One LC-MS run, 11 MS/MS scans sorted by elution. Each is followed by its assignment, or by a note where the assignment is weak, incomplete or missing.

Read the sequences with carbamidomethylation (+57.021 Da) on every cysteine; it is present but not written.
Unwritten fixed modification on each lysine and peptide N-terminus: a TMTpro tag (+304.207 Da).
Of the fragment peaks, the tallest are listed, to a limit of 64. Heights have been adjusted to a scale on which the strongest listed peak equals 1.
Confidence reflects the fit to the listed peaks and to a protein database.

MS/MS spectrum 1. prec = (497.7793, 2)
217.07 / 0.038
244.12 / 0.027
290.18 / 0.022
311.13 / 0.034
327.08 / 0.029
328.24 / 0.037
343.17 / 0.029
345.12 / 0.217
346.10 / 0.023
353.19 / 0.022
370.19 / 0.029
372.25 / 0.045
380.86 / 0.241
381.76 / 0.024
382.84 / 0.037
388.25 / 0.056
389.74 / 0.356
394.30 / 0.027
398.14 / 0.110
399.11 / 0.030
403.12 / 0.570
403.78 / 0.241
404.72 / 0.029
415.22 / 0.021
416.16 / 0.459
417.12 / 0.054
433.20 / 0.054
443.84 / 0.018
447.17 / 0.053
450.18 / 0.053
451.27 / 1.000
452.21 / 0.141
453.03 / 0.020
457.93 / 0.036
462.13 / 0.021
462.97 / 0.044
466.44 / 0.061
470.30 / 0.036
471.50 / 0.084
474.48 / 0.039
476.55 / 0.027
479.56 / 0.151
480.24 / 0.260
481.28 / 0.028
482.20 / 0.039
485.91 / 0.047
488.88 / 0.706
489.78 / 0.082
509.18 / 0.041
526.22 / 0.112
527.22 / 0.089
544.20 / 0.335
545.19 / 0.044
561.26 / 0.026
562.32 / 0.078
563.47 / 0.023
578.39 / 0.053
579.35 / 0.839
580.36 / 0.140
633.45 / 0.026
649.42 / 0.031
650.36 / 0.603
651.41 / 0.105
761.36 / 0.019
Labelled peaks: no assignments
Likeliest peptide: unassigned

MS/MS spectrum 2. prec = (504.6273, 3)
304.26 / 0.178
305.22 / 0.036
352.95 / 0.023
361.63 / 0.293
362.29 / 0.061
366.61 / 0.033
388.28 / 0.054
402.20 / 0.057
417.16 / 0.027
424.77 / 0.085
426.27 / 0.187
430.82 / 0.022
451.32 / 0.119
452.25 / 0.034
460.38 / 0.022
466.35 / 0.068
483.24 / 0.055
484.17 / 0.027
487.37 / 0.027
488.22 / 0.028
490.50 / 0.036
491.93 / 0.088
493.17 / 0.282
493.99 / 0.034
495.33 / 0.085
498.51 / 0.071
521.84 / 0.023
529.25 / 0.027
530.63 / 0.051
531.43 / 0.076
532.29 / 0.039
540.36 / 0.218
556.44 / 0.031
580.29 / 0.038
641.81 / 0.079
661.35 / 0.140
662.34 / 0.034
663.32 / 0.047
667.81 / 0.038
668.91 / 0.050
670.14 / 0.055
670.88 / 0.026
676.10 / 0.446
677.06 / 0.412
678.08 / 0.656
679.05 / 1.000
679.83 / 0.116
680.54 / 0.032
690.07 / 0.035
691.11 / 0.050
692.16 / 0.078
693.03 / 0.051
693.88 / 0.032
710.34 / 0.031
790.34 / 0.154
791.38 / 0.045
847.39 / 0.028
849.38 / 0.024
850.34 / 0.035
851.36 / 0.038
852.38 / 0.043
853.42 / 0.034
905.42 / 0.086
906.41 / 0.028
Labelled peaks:
- y1, 451.32
- y2, 580.29
- y4 2+, 426.27
- y6 2+, 540.36
- b1, 362.29
- b4, 661.35
- y1 isotope, 452.25
- b4 isotope, 662.34
Likeliest peptide: GADLDREK
Reliability: moderate
Alternatives: NIEEDRK (very weak)

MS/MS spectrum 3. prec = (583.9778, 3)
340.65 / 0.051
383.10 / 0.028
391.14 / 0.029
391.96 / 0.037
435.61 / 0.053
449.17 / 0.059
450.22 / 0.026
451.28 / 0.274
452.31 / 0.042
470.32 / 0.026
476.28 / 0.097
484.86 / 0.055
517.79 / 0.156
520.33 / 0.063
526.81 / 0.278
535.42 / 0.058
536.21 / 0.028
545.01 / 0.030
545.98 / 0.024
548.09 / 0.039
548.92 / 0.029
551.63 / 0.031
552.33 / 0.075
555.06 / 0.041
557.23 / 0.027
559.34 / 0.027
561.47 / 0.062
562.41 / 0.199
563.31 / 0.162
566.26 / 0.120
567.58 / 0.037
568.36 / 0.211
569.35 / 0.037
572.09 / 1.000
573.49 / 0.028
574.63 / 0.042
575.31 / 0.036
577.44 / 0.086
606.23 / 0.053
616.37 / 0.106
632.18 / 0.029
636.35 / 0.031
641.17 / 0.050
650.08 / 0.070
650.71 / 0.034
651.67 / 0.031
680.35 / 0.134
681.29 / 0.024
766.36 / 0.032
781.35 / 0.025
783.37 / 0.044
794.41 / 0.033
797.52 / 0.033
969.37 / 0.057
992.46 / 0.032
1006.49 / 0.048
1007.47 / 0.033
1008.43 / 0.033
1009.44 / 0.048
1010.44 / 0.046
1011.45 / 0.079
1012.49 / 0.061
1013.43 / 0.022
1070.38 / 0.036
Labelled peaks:
- y1, 451.28
- y3, 680.35
- y8 2+, 616.37
- b7, 1070.38
- y2-NH3, 562.41
- b7-H2O 2+, 526.81
- b8-H2O 2+, 577.44
- b6-H2O 2+ or y6-H2O 2+, 476.28
- y1 isotope, 452.31
- y3 isotope, 681.29
Likeliest peptide: DVM(ox)DSTTTQK
Reliability: strong
Alternatives: none

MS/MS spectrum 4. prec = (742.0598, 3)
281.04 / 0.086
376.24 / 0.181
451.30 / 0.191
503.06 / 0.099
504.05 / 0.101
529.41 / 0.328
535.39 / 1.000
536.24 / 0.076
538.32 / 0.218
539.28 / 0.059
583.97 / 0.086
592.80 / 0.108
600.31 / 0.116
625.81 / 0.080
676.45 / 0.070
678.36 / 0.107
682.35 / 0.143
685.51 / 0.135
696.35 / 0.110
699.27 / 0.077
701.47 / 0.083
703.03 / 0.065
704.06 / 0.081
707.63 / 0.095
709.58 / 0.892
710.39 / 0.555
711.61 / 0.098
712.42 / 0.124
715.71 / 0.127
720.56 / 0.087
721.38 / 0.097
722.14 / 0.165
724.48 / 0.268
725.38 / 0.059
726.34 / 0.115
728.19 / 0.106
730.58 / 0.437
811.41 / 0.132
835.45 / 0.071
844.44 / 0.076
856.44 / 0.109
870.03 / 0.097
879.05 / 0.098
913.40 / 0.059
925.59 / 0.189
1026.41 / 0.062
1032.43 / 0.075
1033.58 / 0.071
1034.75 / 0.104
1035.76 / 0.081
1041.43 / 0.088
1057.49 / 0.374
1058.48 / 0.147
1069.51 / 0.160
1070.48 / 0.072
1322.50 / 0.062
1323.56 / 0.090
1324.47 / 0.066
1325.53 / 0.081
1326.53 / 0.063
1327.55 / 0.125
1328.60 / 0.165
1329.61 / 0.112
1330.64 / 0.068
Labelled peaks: no assignments
Likeliest peptide: unidentified

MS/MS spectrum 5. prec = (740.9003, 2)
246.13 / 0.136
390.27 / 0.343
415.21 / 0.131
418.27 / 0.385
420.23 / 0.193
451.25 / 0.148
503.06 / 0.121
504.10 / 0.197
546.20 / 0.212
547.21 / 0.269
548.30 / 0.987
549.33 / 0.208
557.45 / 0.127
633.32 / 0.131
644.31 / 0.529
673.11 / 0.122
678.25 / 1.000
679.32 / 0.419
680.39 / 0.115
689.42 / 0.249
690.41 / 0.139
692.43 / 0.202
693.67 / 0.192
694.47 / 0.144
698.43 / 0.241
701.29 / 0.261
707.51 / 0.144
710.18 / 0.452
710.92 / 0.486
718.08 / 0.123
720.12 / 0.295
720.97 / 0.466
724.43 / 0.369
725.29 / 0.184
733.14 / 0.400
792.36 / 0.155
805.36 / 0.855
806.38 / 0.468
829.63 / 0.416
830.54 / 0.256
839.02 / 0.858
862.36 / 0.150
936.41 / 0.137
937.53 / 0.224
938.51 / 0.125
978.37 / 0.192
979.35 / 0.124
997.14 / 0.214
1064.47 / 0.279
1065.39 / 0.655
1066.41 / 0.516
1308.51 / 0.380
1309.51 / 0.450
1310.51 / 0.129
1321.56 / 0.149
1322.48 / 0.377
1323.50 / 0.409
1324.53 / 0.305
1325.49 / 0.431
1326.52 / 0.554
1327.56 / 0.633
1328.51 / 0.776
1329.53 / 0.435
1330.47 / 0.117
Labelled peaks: no assignments
Likeliest peptide: unidentified

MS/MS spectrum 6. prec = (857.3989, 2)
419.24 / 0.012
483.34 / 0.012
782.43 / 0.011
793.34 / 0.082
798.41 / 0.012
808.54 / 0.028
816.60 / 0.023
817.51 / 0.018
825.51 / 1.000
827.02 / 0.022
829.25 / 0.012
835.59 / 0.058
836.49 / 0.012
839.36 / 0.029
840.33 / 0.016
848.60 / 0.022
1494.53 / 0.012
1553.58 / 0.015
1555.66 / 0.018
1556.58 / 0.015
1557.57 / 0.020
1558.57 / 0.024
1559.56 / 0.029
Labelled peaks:
- b1, 419.24
- b4, 798.41
- prec-H2O 2+, 848.60
Likeliest peptide: NYSEM(ox)YVTCAR
Reliability: weak
Alternatives: none

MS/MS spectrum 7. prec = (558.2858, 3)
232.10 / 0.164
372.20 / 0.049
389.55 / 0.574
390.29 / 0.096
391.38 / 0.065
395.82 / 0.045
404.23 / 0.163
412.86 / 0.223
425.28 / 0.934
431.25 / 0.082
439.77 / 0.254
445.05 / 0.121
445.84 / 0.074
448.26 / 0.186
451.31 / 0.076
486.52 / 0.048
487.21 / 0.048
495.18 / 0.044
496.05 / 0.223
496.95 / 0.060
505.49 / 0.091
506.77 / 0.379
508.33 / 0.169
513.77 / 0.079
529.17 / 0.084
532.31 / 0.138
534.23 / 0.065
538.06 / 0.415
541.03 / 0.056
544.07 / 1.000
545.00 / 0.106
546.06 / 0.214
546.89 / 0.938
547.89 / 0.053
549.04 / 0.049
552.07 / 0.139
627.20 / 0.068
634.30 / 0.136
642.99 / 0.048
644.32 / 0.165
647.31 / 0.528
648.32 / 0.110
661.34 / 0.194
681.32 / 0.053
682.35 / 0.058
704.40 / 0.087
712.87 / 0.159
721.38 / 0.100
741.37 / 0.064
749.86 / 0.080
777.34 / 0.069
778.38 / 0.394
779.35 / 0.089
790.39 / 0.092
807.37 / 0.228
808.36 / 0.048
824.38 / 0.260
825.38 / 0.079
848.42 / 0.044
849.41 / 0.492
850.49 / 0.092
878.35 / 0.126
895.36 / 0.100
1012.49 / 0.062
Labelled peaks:
- y2, 232.10
- y7, 824.38
- y7 2+, 412.86
- y8, 895.36
- y8 2+, 448.26
- y9 2+, 505.49
- y11 2+, 634.30
- b4, 778.38
- b5, 849.41
- b5 2+, 425.28
- b10 2+, 721.38
- b11 2+, 749.86
- y8-NH3, 878.35
- y10 3+ or b4 2+, 389.55
- b4 isotope, 779.35
- y7 isotope, 825.38
- b5 isotope, 850.49
Likeliest peptide: TTRDATPS(ph)RAGR
Reliability: weak
Alternatives: TTRDAT(ph)PSRAGR (very weak)

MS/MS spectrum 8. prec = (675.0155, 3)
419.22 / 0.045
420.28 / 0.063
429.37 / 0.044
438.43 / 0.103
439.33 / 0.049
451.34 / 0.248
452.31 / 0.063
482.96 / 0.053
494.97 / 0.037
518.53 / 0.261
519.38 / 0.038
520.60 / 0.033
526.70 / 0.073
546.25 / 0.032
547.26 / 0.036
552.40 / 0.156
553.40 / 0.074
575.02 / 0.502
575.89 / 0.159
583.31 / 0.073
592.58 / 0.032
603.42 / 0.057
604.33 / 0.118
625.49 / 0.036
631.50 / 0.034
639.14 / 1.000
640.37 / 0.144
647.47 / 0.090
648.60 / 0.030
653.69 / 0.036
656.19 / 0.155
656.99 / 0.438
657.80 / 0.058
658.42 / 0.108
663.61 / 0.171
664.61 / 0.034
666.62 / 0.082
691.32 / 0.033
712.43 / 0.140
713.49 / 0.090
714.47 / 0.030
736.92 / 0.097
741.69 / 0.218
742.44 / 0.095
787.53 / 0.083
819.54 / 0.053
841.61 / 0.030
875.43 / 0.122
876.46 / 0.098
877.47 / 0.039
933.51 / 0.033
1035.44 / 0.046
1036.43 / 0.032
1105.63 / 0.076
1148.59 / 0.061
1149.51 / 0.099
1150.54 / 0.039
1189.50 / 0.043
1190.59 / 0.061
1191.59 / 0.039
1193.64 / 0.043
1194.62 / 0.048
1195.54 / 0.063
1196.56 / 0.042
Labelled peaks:
- y1, 451.34
- y2, 552.40
- y3, 712.43
- y4, 875.43
- y4 2+, 438.43
- b1, 420.28
- b7, 1035.44
- b7 2+, 518.53
- b8, 1148.59
- b8 2+, 575.02
- b9 2+, 656.19
- b9-H2O 2+, 647.47
- y1 isotope, 452.31
- y2 isotope, 553.40
- b7 isotope, 1036.43
Likeliest peptide: DAETNEAIYCTK
Reliability: strong
Alternatives: none

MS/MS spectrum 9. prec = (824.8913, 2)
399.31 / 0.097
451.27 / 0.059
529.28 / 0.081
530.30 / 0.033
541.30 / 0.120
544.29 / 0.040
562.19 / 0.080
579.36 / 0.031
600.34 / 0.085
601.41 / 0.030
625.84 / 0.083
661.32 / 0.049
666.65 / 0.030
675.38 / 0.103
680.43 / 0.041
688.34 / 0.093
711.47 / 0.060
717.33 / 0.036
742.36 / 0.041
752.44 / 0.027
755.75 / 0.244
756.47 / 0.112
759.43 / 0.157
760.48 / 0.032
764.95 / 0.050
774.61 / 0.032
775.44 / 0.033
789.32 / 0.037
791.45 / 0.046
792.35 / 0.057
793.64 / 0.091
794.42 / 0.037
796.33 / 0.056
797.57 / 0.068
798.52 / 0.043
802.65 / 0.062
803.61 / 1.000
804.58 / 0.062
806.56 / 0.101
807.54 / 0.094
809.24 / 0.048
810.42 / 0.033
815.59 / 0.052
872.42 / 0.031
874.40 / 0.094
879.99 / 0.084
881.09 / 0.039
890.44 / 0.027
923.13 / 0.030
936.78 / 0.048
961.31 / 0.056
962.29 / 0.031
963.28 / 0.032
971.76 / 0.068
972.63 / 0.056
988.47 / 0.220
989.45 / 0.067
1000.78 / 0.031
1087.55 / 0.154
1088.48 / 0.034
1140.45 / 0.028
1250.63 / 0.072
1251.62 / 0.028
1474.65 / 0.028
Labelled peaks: no assignments
Likeliest peptide: none found

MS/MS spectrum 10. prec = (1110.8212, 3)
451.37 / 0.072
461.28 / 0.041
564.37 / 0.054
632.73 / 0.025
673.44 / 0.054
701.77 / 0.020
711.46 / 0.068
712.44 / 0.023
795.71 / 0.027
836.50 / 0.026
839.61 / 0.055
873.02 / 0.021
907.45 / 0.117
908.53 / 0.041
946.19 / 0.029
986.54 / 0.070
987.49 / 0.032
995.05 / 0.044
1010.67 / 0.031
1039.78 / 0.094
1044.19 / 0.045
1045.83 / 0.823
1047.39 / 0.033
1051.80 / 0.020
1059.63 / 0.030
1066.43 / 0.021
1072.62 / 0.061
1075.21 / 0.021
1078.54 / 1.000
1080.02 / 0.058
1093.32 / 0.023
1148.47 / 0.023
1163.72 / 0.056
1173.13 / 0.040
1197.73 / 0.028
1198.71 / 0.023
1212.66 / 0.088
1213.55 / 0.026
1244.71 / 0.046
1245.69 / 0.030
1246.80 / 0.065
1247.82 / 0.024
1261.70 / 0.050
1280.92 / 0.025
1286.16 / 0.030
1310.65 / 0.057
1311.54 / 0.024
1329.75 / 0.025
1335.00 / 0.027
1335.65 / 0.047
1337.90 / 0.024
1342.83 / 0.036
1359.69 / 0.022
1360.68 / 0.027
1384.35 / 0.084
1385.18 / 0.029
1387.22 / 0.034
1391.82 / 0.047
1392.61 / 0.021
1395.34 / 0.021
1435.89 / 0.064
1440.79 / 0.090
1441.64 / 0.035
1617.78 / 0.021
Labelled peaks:
- y1, 451.37
- y2, 564.37
- y3, 711.46
- y4, 839.61
- y7, 1244.71
- y8, 1359.69
- y10, 1617.78
- y16 2+, 1212.66
- y18 2+, 1329.75
- b1, 461.28
- b3, 673.44
- b4, 836.50
- b5, 907.45
- b16 2+, 1173.13
- b18 2+, 1310.65
- b19 2+, 1384.35
- b20 2+, 1440.79
- b12-H3PO4 2+, 873.02
- b14-H3PO4 2+, 995.05
- b15-H3PO4 2+, 1059.63
- b17-H3PO4 2+, 1197.73
- b18-H3PO4 2+, 1261.70
- b19-H3PO4 2+, 1335.00
- b20-H3PO4 2+, 1391.82
- prec-H3PO4 3+, 1078.54
- y3 isotope, 712.44
- b5 isotope, 908.53
- y7 isotope, 1245.69
Likeliest peptide: RPDYAPMES(ph)S(ph)DEEDEEFQFIK
Reliability: very strong
Alternatives: none

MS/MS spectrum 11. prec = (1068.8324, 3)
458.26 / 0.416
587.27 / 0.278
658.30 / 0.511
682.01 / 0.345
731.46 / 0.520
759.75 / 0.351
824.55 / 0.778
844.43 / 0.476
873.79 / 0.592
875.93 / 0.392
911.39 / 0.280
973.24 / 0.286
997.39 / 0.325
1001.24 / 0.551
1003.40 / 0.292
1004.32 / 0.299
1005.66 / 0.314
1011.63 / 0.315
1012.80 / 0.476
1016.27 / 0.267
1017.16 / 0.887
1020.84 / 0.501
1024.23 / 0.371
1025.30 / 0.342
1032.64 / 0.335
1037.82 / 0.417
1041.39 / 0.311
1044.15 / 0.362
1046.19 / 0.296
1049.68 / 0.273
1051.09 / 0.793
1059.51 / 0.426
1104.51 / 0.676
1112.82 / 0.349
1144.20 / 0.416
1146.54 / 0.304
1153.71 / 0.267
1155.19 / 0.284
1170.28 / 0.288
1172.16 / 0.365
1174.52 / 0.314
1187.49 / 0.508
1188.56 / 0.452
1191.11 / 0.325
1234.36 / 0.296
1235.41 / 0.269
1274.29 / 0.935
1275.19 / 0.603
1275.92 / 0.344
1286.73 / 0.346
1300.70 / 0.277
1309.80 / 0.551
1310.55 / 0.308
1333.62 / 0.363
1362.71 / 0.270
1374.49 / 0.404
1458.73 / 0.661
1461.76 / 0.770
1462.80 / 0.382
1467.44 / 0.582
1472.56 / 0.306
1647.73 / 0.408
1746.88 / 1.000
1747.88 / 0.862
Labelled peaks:
- y4, 458.26
- y5, 587.27
- y6, 658.30
- y7, 844.43
- y9, 1059.51
- y13, 1458.73
- y19 2+, 1051.09
- y21 2+, 1174.52
- b6, 1104.51
- b8, 1362.71
- b9, 1461.76
- b11, 1647.73
- b12, 1746.88
- b15 2+, 1017.16
- b19 2+, 1274.29
- b20 2+, 1309.80
- b21 2+, 1374.49
- b23 2+, 1467.44
- b18-H2O 2+, 1172.16
- b20-H2O 2+, 1300.70
- b9 isotope, 1462.80
- b12 isotope, 1747.88
Likeliest peptide: M(ox)YENFVEEVDAVDNGISQWAEGEPR
Reliability: very strong
Alternatives: none

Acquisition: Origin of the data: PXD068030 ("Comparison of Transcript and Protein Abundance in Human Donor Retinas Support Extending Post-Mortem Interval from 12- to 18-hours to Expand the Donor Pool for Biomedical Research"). Origin (species): Homo sapiens. Recorded for this sample: material: retina (macular punch inferior to fovea); mixed in multiplex: post-mortem interval 12 h and 18 h, 7 donors; fraction: high pH fraction 20% acetonitrile. Enzyme: trypsin. Spectra were recorded on Orbitrap Eclipse using CID fragmentation. MS2 resolution: low (0.5 m/z tolerance).